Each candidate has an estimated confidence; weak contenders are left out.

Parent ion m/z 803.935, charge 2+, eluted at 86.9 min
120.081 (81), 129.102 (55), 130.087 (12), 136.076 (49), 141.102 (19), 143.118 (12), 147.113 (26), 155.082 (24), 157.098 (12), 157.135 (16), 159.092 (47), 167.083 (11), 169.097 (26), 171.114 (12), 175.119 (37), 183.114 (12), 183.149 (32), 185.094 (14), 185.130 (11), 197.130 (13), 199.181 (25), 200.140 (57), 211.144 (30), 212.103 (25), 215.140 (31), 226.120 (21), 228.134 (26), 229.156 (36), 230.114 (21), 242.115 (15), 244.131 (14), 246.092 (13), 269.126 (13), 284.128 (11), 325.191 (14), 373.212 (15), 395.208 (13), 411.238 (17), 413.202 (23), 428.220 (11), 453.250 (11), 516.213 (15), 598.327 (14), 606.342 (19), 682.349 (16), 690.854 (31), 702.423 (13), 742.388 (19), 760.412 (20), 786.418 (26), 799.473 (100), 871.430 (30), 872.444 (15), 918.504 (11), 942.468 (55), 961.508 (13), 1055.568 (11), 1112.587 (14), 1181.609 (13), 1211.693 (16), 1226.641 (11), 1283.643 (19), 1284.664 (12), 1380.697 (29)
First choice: ILPGNGLAEFTVGYR
Match confidence: firm, 99%
Calculated monoisotopic mass: 1605.8515 Da | Matched intensity: 31% | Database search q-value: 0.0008 | Measured neutral mass: 1605.855 Da | Order taken from the database: F10-V12, G13-Y14
Peak assignments:
120.08  immonium F
136.08  immonium Y
175.12  y1
199.18  a2
269.13  int PGN
395.21  y3
682.35  y13-NH3 2+
690.85  y13 2+
742.39  y6
871.43  y7
942.47  y8
1055.57  y9
1112.59  y10
1226.64  y11
1283.64  y12
1380.70  y13

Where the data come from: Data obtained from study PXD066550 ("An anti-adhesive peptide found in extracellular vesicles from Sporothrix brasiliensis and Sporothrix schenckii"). The origin of the sample is Sporothrix sp. For digestion, trypsin was used. Note that the data were acquired on Orbitrap Exploris 480 with HCD fragmentation.